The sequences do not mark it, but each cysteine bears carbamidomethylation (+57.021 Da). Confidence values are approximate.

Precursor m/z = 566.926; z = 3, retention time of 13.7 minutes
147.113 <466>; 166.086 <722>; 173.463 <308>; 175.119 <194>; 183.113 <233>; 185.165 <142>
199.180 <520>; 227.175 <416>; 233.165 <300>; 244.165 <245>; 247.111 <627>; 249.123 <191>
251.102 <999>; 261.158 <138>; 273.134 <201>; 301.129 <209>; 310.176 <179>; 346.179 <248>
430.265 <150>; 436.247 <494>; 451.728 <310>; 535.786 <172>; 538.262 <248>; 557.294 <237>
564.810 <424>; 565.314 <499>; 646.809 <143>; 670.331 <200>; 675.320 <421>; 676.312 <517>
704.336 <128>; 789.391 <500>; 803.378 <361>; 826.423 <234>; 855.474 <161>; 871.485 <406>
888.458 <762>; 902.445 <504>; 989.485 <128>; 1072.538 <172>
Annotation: 251.102 [a2] | 147.113 [y1] | 646.809 [y11++]
Candidates, best first:
* DYQVEDDNKQGM(+15.99)IK	weak
Measured neutral mass: 1697.756 Da

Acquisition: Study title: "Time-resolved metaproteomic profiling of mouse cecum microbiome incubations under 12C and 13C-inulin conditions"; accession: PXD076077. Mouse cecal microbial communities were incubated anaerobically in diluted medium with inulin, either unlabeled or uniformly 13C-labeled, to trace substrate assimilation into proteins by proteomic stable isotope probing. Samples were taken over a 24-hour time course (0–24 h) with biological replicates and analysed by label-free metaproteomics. Protease for the digest: trypsin. Instrument: Orbitrap Fusion; fragmentation: HCD.